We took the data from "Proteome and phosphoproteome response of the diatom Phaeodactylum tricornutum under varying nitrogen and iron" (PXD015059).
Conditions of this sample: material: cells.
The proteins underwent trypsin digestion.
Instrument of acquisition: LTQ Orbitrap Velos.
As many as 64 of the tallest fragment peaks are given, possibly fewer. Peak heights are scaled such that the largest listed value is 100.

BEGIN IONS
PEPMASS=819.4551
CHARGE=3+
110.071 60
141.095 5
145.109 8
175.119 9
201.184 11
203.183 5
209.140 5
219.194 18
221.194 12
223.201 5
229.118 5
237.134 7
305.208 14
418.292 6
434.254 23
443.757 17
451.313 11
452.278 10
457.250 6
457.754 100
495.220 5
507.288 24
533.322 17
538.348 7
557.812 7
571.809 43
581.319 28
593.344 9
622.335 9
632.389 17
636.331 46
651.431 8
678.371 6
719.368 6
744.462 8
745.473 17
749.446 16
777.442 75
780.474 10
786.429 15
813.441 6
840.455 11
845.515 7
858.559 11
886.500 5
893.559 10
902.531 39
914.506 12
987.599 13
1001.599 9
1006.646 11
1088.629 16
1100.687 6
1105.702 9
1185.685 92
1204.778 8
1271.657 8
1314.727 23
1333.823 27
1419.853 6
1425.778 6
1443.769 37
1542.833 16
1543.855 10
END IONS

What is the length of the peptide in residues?
The peptide has 19 residues.

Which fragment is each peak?
110.071 immonium H, 175.119 y1, 209.140 int VH-28, 229.118 int VE, 237.134 int VH, 452.278 b1, 457.754 b5(2+), 495.220 int HVEE, 507.288 b6(2+), 571.809 b7(2+), 581.319 b2, 593.344 y11(2+), 636.331 b8(2+), 678.371 b3, 719.368 b10-18(2+), 744.462 y6, 749.446 a4, 777.442 b4, 813.441 prec-18(3+), 840.455 y15(2+), 845.515 y7, 902.531 y8, 914.506 b5, 1001.599 y9, 1088.629 y10, 1185.685 y11, 1271.657 b8, 1314.727 y12, 1443.769 y13, 1542.833 y14

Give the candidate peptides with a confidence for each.
(itraq8)-FQ(deam)PVHVEEPSVGTTIEILR
Posterior probability: 0.99

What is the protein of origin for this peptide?
ATP-dependent clp protease ATP-binding subunit (clpC, A0A6B9XNB8), residues 344 to 362.

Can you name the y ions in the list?
y1, y6, y7, y8, y9, y10, y11, y12, y13, y14 and y15.

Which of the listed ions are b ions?
b1, b2, b3, b4, b5, b6, b7 and b8.